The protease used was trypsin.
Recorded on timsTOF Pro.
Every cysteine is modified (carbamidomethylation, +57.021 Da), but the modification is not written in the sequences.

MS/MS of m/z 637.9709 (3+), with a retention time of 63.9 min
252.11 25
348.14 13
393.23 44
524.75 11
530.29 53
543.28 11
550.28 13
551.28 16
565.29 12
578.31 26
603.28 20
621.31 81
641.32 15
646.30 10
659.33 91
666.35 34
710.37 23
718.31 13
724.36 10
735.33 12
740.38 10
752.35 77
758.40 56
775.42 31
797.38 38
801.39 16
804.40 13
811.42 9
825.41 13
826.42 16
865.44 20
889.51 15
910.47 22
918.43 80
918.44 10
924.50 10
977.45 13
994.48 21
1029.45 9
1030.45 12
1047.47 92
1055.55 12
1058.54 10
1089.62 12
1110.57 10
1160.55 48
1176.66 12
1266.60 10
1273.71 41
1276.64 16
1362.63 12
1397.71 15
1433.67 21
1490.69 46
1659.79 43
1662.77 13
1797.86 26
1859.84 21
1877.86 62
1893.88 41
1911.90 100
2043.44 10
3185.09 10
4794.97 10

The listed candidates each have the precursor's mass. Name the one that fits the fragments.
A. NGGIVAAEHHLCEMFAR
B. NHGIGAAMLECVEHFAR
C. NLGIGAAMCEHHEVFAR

Option B: NHGIGAAMLECVEHFAR. Matches among the b and y ions: 3 for A, 18 for B and 3 for C.

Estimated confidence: secure, 99%
Assigned peaks: 252.11 [b2], 393.23 [y3], 530.29 [y4], 550.28 [b6], 621.31 [b7], 641.32 [y5-H2O], 646.30 [y10^2], 659.33 [y5], 724.36 [a8], 735.33 [b8-NH3], 740.38 [y6-H2O], 752.35 [b8], 758.40 [y6], 865.44 [b9], 918.43 [y7], 977.45 [b10-NH3], 994.48 [b10], 1029.45 [y8-H2O], 1030.45 [y8-NH3], 1047.47 [y8], 1160.55 [y9], 1362.63 [y11], 1433.67 [y12], 1490.69 [y13], 1797.86 [y16], 1911.90 [parent]